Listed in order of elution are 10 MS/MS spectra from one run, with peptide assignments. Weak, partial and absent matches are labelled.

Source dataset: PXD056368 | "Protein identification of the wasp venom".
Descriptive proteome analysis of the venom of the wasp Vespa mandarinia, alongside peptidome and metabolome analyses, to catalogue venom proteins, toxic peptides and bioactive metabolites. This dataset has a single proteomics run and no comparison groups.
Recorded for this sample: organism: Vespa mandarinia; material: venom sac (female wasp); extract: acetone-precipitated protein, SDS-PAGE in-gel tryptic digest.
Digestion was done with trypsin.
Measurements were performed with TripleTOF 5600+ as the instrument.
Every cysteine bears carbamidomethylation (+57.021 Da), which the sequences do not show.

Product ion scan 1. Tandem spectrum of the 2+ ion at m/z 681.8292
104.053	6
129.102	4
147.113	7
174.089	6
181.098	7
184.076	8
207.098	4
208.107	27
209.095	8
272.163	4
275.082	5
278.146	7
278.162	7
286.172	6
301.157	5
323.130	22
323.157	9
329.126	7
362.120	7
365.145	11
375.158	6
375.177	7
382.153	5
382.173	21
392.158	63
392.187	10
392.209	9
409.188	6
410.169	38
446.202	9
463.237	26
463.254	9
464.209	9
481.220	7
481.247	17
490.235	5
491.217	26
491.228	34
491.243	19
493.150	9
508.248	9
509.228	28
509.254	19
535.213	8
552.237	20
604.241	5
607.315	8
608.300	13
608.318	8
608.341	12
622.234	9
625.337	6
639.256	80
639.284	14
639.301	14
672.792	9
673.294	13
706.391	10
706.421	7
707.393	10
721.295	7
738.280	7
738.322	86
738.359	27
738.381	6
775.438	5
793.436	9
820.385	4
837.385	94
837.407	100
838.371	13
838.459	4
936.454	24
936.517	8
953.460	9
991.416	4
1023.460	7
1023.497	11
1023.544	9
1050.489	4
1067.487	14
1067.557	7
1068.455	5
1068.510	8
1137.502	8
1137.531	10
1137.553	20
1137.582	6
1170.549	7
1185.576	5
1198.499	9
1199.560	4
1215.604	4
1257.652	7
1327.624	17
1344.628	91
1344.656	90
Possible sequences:
1. QPNSVVVSCNMK (confidence 99%)
Fragment matches: {"y1": 147.113, "y4": 552.237, "y5": 639.256, "y6": 738.322, "y7": 837.407, "y8": 936.454, "y9": 1023.497, "y10": 1137.531, "b6": 625.337, "y1-H2O": 129.102, "y3-NH3": 375.177, "y5-NH3": 622.234, "y6-NH3": 721.295, "y7-NH3": 820.385, "b2-H2O": 208.107, "b2-NH3": 209.095, "b3-NH3": 323.130, "b4-H2O": 409.188, "b4-NH3": 410.169, "b5-H2O": 508.248, "b5-NH3": 509.228, "b6-H2O": 607.315, "b6-NH3": 608.300, "b7-H2O": 706.391, "b8-H2O": 793.436, "b9-H2O": 953.460, "b10-H2O": 1067.487, "int(SCNM)": 493.150, "immonium M": 104.053}

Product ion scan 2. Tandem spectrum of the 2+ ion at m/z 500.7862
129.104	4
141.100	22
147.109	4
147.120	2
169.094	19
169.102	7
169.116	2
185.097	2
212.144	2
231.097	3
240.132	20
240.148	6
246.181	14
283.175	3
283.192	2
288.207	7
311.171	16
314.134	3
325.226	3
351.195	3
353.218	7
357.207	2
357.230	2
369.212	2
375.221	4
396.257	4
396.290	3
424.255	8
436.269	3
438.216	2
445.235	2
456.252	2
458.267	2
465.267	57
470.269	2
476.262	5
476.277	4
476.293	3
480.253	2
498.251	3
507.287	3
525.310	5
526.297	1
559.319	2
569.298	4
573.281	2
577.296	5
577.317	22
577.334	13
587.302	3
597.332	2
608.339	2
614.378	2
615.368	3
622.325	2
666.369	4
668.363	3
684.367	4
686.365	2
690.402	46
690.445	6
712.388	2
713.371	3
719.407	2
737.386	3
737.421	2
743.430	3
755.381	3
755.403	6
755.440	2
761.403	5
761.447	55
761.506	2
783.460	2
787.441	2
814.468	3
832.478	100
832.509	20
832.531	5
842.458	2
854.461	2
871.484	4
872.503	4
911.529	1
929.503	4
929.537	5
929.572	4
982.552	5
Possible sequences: unassigned

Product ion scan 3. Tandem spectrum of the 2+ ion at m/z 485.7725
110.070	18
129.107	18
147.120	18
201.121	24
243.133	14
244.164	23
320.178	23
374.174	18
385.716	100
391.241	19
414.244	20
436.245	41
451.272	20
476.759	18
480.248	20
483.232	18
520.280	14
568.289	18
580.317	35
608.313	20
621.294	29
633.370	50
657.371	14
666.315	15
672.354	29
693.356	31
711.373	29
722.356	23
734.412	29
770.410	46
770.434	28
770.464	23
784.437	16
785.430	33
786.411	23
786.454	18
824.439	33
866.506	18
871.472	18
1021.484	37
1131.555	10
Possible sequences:
1. VTHLEMIK (confidence 90%)
Fragment matches: {"y3": 391.241, "y4": 520.280, "y5": 633.370, "y6": 770.434, "y6++": 385.716, "y7": 871.472, "y7++": 436.245, "b2": 201.121, "b4": 451.272, "b5": 580.317, "b7": 824.439, "b3-H2O": 320.178, "b6-H2O": 693.356, "precursor-H2O++": 476.759, "int(LEM)": 374.174, "immonium H": 110.070}

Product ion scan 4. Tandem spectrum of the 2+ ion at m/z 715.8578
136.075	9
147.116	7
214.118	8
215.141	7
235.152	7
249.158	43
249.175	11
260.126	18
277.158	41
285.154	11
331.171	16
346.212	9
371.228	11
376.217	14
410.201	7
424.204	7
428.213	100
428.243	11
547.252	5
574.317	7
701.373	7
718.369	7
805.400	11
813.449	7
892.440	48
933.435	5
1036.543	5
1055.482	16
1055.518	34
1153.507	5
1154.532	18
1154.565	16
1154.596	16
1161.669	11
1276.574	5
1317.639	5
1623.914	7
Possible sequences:
1. VYIYSSGSVEAQK (confidence 90%)
Fragment matches: {"y1": 147.116, "y3": 346.212, "y5": 574.317, "y7": 718.369, "y8": 805.400, "y9": 892.440, "y10": 1055.518, "b3": 376.217, "int(VEAQ)": 428.213, "immonium Y": 136.075}

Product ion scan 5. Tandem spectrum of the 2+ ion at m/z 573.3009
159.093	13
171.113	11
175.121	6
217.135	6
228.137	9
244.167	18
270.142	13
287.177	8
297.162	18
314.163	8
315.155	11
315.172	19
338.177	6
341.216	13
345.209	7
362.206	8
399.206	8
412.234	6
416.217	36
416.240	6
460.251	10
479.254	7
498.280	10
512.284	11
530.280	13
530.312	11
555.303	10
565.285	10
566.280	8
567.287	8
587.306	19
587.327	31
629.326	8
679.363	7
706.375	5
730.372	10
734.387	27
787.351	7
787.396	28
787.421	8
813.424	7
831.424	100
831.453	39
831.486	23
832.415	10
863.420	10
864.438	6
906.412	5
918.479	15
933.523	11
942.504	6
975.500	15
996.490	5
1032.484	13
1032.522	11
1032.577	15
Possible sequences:
1. LGGSPFGPAGTGK (confidence 95%)
Fragment matches: {"y4": 362.206, "y7": 587.306, "y8": 734.387, "y9": 831.424, "y9++": 416.217, "y10": 918.479, "y11": 975.500, "y12": 1032.522, "b2": 171.113, "b3": 228.137, "b4": 315.172, "y3-H2O": 287.177, "y6-H2O": 512.284, "y9-H2O": 813.424, "y11-H2O++": 479.254, "b4-H2O": 297.162, "int(PFGP)": 399.206}

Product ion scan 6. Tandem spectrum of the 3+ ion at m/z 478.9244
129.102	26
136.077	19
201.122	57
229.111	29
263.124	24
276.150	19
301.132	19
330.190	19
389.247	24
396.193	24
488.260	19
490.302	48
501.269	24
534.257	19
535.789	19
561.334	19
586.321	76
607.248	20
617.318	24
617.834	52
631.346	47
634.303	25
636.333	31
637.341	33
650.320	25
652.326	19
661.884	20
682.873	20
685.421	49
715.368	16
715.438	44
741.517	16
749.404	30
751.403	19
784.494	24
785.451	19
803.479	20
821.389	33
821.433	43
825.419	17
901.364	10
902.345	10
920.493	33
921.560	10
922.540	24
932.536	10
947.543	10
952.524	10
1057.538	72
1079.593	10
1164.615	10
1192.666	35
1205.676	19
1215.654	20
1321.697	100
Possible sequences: no reliable match

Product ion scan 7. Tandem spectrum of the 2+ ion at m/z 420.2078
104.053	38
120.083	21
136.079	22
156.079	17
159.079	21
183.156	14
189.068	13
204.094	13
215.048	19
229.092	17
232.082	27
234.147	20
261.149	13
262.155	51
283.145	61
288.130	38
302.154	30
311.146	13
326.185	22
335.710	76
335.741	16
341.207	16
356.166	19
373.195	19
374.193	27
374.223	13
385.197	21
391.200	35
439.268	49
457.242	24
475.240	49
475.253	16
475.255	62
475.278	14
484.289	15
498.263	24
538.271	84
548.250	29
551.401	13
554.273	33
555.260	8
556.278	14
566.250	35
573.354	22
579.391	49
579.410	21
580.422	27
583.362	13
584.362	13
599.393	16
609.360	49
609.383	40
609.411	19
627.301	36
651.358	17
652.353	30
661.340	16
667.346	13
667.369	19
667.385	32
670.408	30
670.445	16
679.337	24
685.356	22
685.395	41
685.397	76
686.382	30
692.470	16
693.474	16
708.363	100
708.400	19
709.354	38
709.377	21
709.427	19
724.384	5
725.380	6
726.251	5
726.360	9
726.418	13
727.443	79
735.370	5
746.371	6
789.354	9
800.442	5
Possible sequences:
1. MGIFESR (confidence 70%)
Fragment matches: {"y2": 262.155, "y3": 391.200, "y4": 538.271, "y5": 651.358, "y5++": 326.185, "b2": 189.068, "b3": 302.154, "y3-H2O": 373.195, "immonium M": 104.053, "immonium F": 120.083}

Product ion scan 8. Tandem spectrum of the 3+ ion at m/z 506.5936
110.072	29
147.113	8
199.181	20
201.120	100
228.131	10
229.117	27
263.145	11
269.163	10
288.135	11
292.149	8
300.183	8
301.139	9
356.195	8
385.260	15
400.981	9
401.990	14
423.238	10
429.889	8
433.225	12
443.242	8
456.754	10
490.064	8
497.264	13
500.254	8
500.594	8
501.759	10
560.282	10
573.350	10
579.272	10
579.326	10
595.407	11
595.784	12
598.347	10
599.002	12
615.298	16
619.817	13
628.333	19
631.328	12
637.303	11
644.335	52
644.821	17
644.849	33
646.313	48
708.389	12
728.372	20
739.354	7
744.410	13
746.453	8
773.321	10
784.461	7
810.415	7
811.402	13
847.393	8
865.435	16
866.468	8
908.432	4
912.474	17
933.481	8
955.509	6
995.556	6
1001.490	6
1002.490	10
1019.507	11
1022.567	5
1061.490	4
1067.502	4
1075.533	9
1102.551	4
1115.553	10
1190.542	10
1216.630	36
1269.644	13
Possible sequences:
1. ILTDYGFEGHPLR (confidence 70%)
Fragment matches: {"y3": 385.260, "y5": 579.326, "y6": 708.389, "y8": 912.474, "y9": 1075.533, "y10": 1190.542, "y10++": 595.784, "y11++": 646.313, "b4": 443.242, "b7": 810.415, "y11-H2O++": 637.303, "a2": 199.181, "precursor-H2O+++": 500.594, "immonium H": 110.072}

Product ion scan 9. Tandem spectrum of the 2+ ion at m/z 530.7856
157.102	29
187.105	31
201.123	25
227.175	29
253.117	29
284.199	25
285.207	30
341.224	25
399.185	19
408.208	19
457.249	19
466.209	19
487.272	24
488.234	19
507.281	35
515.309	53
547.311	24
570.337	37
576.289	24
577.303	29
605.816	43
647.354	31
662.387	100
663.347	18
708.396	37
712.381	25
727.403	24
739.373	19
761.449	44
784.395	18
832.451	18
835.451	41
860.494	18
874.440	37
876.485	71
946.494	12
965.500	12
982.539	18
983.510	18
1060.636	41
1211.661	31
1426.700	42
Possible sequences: unassigned

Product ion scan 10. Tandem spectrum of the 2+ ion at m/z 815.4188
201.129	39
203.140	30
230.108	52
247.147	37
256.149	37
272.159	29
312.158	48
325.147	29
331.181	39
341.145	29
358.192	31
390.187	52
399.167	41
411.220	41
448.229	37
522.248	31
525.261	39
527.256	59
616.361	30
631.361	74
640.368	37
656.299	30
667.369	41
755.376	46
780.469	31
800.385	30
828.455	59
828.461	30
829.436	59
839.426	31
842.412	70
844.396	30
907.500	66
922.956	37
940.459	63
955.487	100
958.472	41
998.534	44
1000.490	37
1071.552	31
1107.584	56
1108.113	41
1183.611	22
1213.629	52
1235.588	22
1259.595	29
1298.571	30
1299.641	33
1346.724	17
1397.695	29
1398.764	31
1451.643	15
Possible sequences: unassigned